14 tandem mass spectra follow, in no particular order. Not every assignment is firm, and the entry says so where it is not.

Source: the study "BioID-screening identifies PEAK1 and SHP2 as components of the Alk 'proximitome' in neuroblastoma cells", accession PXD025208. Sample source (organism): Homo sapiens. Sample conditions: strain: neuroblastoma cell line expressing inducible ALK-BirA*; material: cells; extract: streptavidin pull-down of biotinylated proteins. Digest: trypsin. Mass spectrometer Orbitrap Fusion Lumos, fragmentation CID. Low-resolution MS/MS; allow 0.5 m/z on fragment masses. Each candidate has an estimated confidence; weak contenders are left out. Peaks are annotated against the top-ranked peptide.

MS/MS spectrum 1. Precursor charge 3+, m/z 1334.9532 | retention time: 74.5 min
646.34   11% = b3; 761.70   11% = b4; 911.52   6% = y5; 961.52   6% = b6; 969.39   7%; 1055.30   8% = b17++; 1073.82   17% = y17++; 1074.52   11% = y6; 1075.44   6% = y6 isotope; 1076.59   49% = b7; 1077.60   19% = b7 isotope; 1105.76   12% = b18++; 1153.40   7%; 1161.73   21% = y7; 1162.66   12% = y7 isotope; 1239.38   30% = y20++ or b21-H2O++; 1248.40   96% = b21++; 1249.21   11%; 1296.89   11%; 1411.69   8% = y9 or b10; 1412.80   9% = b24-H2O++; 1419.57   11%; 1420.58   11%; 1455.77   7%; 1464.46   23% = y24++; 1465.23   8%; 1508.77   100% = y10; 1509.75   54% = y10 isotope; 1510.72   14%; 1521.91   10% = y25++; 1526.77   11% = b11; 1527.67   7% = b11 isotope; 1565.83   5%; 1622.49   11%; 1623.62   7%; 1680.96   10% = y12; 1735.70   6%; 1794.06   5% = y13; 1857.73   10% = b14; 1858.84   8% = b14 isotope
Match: [TMTpro]-LLDDISN[Deamidated]GYDDSEDGGHTLGDPSYSYETTEK[TMTpro]
Reliability: 0.85
Monoisotopic mass: 4001.8311 Da
Mass error: +1.7 ppm
Species: Homo sapiens
Measured neutral mass: 4001.838 Da

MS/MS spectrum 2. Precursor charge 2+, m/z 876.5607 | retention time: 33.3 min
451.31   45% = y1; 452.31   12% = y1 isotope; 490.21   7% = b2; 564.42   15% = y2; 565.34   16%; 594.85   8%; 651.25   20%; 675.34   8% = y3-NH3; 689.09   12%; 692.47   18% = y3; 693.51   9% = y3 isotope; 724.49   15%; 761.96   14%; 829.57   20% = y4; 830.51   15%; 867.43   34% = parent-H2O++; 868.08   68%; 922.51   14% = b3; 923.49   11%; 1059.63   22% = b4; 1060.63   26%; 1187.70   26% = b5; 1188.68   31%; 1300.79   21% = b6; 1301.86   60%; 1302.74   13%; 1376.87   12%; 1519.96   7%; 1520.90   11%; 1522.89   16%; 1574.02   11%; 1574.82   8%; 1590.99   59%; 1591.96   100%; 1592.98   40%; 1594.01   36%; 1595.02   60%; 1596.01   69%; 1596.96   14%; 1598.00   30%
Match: [TMTpro]-ANK[TMTpro]HQIK[TMTpro] as its M+1 isotope
Reliability: 0.98
Monoisotopic mass: 1750.1035 Da
Species: Homo sapiens
Measured neutral mass: 1751.107 Da (M+1 peak)

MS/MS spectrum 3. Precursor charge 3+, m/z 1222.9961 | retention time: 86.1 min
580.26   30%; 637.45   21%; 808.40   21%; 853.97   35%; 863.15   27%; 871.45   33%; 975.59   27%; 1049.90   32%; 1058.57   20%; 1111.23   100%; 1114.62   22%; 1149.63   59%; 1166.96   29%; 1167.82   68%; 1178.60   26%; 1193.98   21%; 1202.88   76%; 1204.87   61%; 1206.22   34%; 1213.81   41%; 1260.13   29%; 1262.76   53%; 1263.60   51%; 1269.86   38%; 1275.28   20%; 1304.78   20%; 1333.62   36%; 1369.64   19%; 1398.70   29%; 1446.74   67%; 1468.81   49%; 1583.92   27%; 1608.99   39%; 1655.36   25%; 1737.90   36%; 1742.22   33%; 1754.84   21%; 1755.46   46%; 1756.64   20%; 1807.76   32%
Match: none found
Measured neutral mass: 3665.966 Da

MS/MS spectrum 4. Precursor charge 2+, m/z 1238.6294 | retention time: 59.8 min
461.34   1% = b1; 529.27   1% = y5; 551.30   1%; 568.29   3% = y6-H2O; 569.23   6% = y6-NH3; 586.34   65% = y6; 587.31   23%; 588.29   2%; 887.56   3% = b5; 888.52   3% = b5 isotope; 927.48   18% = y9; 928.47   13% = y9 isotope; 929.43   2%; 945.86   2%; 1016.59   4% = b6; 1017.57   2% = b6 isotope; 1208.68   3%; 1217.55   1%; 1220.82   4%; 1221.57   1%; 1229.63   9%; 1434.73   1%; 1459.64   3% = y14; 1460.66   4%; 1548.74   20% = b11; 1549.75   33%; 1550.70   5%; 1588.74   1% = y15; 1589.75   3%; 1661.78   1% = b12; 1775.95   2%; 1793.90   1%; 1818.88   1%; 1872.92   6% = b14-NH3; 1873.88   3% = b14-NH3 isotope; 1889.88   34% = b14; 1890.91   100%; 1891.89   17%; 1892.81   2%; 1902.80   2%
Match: [TMTpro]-RIPSEEASQMDLLDGPGAER as its M+1 isotope
Reliability: 0.60
Runners-up: [TMTpro]-RIPSEEASQ[Deamidated]MDLLDGPGAER (prob. 0.30)
The 1 Da shift has two readings: isotope or deamidation.
Species: Homo sapiens
Measured neutral mass: 2475.244 Da (M+1 peak)

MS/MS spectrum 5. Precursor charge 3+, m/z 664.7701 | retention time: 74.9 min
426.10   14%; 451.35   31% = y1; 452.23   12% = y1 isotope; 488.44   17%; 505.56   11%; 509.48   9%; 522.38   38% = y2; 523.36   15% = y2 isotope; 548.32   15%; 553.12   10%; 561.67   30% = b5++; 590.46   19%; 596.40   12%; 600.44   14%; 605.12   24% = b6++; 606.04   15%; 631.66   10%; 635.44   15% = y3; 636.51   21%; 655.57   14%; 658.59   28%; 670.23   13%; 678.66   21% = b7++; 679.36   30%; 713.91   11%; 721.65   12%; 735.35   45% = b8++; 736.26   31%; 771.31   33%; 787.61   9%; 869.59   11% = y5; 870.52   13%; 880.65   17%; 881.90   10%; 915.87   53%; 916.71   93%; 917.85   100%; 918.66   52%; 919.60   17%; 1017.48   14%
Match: [TMTpro]-LK[TMTpro]GTLSFIAK[TMTpro] as its M+2 isotope
Reliability: 0.99
Monoisotopic mass: 1989.2808 Da
Species: Homo sapiens
Measured neutral mass: 1991.288 Da (M+2 peak)

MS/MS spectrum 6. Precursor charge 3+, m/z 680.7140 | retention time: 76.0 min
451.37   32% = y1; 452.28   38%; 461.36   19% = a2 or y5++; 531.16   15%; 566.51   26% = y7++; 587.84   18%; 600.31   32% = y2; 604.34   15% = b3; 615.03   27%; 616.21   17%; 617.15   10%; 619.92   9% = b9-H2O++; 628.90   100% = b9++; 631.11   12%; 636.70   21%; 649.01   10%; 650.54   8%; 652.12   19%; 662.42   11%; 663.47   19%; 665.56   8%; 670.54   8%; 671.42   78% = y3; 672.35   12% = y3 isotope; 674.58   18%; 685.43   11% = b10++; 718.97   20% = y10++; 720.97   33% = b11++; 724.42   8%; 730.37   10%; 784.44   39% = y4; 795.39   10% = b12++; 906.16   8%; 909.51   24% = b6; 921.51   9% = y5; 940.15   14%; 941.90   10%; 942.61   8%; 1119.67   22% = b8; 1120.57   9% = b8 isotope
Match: [TMTpro]-ALN[Deamidated]GFTPLHIAC[Methylthio]K[TMTpro]
Reliability: 0.95
Monoisotopic mass: 2039.1193 Da
Mass error: +0.4 ppm
Measured neutral mass: 2039.120 Da

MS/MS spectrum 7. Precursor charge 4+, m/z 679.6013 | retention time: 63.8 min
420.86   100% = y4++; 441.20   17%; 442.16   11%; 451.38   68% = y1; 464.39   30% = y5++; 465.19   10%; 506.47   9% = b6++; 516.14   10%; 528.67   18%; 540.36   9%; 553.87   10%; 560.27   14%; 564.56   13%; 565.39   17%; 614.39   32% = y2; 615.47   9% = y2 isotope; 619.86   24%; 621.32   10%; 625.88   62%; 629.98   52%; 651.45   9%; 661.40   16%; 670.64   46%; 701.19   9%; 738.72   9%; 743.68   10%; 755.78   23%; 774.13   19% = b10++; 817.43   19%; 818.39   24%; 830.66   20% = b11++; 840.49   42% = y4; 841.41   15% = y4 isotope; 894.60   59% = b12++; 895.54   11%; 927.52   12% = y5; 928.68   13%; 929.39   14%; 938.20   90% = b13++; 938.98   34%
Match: [TMTpro]-HQELQAM[Oxidation]QMELQSPEYK[TMTpro] as its M+1 isotope
Reliability: 0.60
Runners-up: [TMTpro]-HQELQAMQM[Oxidation]ELQSPEYK[TMTpro] as its M+1 isotope (prob. 0.40)
The fragments leave the site open.
Species: Homo sapiens
Measured neutral mass: 2714.376 Da (M+1 peak)

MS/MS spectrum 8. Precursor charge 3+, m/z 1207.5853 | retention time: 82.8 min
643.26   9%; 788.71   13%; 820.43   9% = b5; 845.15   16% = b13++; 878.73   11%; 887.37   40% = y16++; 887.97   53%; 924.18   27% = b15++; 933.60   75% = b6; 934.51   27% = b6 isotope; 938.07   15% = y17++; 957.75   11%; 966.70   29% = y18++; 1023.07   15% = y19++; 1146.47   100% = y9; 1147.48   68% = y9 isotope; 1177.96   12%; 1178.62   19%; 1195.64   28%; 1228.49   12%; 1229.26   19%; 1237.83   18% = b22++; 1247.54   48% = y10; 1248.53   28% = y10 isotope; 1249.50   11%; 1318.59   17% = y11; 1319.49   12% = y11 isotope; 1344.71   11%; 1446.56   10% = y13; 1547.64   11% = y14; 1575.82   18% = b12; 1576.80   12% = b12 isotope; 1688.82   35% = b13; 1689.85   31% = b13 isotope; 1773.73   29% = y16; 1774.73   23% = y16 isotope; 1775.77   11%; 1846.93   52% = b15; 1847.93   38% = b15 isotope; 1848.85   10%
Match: [TMTpro]-VSLTDIPTEDEALGTPETGAATPMDWQEQGR as its M+1 isotope
Reliability: 0.90
Monoisotopic mass: 3618.7320 Da
Species: Homo sapiens
Measured neutral mass: 3619.734 Da (M+1 peak)

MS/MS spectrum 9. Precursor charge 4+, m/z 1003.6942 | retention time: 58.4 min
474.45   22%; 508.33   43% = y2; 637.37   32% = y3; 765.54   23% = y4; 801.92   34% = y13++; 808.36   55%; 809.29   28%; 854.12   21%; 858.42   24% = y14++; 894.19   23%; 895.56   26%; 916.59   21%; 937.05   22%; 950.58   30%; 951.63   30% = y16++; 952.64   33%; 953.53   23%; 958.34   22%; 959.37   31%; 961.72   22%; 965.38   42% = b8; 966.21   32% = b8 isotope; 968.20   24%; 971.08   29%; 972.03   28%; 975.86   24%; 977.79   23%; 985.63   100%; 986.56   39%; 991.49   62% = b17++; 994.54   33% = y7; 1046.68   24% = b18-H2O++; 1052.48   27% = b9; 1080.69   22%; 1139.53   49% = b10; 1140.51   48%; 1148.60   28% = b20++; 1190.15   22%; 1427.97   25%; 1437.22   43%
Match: [TMTpro]-EGGGDSSASSPTEEEQEQGEIGAC[Methylthio]SDEGTAQEGK[TMTpro] as its M+1 isotope
Reliability: 0.90
Monoisotopic mass: 4009.7410 Da
Species: Homo sapiens
Measured neutral mass: 4010.748 Da (M+1 peak)

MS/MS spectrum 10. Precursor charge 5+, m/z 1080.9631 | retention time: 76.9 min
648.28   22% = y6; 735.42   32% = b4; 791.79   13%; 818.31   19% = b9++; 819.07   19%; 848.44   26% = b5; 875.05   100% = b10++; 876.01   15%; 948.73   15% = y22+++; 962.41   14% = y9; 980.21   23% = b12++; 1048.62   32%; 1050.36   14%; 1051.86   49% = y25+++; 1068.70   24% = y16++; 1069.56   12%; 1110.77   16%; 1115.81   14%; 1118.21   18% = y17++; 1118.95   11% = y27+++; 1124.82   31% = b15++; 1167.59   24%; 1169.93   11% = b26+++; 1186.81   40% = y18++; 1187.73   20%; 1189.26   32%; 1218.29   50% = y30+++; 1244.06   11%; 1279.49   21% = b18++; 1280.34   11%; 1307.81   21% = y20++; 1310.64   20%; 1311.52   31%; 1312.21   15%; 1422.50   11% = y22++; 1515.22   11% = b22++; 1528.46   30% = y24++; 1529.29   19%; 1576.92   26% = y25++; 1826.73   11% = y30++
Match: [TMTpro]-ESVDLPEEK[TMTpro]LPISDSPPDTQEIHVIEQEK[TMTpro]LEAQDSGEEAR as its M+1 isotope
Reliability: 0.90
Monoisotopic mass: 5398.7725 Da
Species: Homo sapiens
Measured neutral mass: 5399.779 Da (M+1 peak)

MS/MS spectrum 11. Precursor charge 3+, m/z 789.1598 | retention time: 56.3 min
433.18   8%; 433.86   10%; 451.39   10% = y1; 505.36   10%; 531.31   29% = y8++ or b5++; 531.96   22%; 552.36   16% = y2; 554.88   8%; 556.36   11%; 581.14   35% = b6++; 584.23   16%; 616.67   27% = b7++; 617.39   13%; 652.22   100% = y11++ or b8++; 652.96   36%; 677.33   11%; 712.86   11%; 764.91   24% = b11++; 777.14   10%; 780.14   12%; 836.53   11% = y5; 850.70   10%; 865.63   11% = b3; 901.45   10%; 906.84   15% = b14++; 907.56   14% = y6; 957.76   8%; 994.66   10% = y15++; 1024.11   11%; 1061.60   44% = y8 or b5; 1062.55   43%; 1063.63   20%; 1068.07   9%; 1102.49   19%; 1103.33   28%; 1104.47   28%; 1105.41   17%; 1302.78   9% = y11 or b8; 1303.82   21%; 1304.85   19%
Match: [TMTpro]-AGK[TMTpro]PVVAAPGAGNLTK[TMTpro] as its M+2 isotope
Reliability: 0.99
Monoisotopic mass: 2362.4518 Da
Species: Homo sapiens
Measured neutral mass: 2364.458 Da (M+2 peak)

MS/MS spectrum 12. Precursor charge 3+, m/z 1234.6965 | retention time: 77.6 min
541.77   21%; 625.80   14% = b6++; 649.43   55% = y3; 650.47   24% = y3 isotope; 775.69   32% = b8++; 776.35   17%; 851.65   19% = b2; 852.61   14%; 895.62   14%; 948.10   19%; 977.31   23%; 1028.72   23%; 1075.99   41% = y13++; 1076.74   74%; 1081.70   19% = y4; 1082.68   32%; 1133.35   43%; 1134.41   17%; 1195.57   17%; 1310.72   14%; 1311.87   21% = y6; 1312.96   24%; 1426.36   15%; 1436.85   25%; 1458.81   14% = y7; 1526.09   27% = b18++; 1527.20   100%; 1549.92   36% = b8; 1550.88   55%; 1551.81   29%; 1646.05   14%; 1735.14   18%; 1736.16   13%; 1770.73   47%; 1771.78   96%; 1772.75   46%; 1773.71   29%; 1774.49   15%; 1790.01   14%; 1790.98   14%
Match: [TMTpro]-NK[TMTpro]PTSLWNPTYGSWFTEK[TMTpro]PTK[TMTpro] as its M+3 isotope
Reliability: 0.45
Runners-up: [TMTpro]-NK[TMTpro]PTSLWN[Deamidated]PTYGSWFTEK[TMTpro]PTK[TMTpro] as its M+2 isotope (prob. 0.25); [TMTpro]-N[Deamidated]K[TMTpro]PTSLWNPTYGSWFTEK[TMTpro]PTK[TMTpro] as its M+2 isotope (prob. 0.15)
The 1 Da shift has two readings: isotope or deamidation.
Measured neutral mass: 3701.068 Da (M+3 peak)

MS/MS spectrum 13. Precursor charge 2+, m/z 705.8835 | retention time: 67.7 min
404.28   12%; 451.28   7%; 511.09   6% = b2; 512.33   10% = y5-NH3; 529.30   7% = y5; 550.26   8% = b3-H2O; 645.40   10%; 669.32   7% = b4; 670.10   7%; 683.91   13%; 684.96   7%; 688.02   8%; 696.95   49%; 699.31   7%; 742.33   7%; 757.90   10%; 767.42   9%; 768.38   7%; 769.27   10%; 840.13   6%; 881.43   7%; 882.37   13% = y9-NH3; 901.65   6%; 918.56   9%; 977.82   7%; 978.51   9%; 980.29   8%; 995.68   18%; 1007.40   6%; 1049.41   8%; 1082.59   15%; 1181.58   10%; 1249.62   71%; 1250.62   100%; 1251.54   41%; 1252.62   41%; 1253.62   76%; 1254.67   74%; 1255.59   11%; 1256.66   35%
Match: [TMTpro]-GC[Methylthio]GTVLLSGPR as its M+1 isotope
Reliability: 0.45
Measured neutral mass: 1409.752 Da (M+1 peak)

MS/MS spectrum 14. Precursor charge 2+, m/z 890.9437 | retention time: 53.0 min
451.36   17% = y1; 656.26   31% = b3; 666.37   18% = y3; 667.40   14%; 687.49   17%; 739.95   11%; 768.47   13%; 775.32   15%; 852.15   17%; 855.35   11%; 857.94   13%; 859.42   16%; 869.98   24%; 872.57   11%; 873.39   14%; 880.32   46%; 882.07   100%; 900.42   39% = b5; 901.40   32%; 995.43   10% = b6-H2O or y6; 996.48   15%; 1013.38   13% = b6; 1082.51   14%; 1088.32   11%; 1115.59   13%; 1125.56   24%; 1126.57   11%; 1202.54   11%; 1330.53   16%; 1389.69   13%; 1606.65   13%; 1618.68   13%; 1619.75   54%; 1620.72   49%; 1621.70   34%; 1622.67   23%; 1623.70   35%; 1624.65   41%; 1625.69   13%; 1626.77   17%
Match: [TMTpro]-SC[Methylthio]DEDLTSQK[TMTpro] as its M+1 isotope
Reliability: 0.90
Runners-up: [TMTpro]-SC[Methylthio]DEDLTSQ[Deamidated]K[TMTpro] (prob. 0.10)
The 1 Da shift has two readings: isotope or deamidation.
Monoisotopic mass: 1778.8676 Da
Species: Homo sapiens
Measured neutral mass: 1779.873 Da (M+1 peak)